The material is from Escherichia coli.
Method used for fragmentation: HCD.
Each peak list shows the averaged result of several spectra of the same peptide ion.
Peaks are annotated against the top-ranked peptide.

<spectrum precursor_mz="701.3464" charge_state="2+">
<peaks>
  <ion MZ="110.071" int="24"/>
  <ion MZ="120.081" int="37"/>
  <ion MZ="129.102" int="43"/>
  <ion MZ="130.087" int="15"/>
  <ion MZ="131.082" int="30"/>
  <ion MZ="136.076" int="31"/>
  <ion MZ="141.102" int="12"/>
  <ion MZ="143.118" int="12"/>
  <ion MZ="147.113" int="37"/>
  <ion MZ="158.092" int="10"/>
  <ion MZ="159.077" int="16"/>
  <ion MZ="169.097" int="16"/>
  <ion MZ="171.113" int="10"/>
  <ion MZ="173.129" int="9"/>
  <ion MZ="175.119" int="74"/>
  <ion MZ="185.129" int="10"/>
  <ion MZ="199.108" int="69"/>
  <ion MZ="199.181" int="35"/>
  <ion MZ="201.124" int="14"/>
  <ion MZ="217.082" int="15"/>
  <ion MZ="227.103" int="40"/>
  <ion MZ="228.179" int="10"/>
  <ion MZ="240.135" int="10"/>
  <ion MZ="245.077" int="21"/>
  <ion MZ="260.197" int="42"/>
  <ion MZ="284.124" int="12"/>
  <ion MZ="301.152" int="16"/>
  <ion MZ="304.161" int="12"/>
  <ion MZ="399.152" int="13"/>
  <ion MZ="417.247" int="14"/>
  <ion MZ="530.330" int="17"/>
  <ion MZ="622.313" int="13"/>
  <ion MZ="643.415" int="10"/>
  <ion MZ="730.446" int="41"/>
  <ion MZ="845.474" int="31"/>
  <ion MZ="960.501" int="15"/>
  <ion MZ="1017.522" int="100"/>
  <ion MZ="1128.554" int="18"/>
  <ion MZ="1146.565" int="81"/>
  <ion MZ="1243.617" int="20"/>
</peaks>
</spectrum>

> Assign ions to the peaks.
131.082: a2 | 141.102: AP-CO internal | 158.092: y1-NH3 | 159.077: b2 | 169.097: AP internal | 173.129: SL-CO internal | 175.119: y1 | 199.108: PE-CO internal | 201.124: SL internal | 227.103: PE internal | 284.124: PEG internal | 304.161: y2 | 399.152: PEGD internal | 417.247: y3 | 530.330: y4 | 622.313: y11(2+) | 643.415: y5 | 730.446: y6 | 845.474: y7 | 960.501: y8 | 1017.522: y9 | 1128.554: y10-H2O | 1146.565: y10 | 1243.617: y11

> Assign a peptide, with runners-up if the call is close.
SAPEGDDSLLIER (99%)

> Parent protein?
Probable HTH-type transcriptional regulator LrhA (lrhA, P36771), residues 297 to 309.

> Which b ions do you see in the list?
b2.